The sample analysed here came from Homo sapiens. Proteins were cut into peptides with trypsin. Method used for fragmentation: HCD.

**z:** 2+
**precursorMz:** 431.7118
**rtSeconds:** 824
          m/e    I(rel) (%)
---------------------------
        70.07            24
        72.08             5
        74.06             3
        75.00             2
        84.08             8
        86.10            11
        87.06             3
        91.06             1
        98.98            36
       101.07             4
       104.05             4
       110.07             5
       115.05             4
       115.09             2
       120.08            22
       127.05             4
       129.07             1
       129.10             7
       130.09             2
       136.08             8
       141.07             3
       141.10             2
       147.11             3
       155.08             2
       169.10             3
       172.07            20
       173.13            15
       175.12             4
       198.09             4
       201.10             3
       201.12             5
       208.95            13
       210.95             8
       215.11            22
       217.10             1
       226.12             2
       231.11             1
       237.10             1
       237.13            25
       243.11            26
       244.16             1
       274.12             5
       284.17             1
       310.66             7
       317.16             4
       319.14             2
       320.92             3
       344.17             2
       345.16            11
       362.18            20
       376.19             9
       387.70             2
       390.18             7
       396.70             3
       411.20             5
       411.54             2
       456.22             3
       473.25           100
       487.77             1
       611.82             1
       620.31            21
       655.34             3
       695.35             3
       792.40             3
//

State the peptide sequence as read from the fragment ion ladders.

The precursor m/z of 431.7118 at charge 2+ translates to a neutral mass of 861.409 Da.

y series, C-terminal end first, starting from the mass of water plus a proton (19.018):
y1 175.12: +156.10 = R
y? 376.19: +201.07 = a gap, perhaps N + S
y? 473.25: +97.06 = P
y? 620.31: +147.06 = F
Difference between MH+ and the last y ion: 242.11 = a gap, perhaps N + Q

Beginning at a proton (1.007), read the b ions from the N-terminus:
b? 115.05: +114.04 = possibly N, or G + G
b? 172.07: +57.02 = G
b? 243.11: +71.04 = A
b? 390.18: +147.07 = F

Sequence with mass gaps: <114.04>GAFP<201.07>R.

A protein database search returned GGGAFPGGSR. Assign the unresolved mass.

GG accounts for the 114.04 gap (calc. 114.043).
GGS accounts for the 201.07 gap (calc. 201.075).
Its calculated mass is 861.409 Da, and the precursor gives 861.409.

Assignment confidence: very strong, 99%
Fragment assignments: imm. P 70.07, a2 87.06, int. GA-CO 101.07, b2 115.05, imm. F 120.08, int. GA 129.07, int. PG 155.08, b3 172.07, y1 175.12, a4 215.11, y5 2+ 237.13, b4 243.11, y6 2+ 310.66, a5 362.18, y4 376.19, b5 390.18, y5-NH3 456.22, y5 473.25, y6 620.31